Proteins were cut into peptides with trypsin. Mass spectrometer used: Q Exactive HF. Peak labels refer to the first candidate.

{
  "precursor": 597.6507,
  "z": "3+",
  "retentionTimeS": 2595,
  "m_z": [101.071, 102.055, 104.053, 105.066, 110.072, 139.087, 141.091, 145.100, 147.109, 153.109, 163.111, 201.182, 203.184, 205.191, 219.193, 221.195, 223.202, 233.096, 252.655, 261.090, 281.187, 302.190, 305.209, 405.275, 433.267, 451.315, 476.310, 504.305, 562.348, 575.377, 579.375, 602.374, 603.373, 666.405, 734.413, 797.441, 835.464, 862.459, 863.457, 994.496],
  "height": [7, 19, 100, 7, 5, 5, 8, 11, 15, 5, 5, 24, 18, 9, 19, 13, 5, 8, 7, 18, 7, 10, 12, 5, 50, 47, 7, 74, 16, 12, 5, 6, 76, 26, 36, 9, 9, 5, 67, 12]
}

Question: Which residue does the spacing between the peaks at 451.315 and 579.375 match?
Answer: Between the peaks lies a gap of 128.060, matching glutamine (Q), for which the residue mass is 128.059.

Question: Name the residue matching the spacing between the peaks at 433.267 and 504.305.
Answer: Difference 71.038, in line with alanine (A) (residue mass 71.037).

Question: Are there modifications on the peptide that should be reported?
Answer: Yes - an iTRAQ 8-plex tag on the N-terminus and an iTRAQ 8-plex tag on K10.

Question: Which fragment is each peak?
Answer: [(451.32, "y1"), (579.38, "y2"), (666.41, "y3"), (797.44, "y4"), (433.27, "b1"), (504.31, "b2"), (603.37, "b3"), (734.41, "b4"), (863.46, "b5"), (994.50, "b6"), (562.35, "y2-NH3"), (405.28, "a1"), (476.31, "a2"), (575.38, "a3"), (835.46, "a5"), (233.10, "int. ME-CO"), (261.09, "int. ME"), (101.07, "Q immonium"), (102.06, "E immonium"), (104.05, "M immonium"), (305.21, "cleaved tag")]

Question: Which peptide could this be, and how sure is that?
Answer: {"[+304.2054]-QAVMEMMSQK[+304.2054]": 0.99}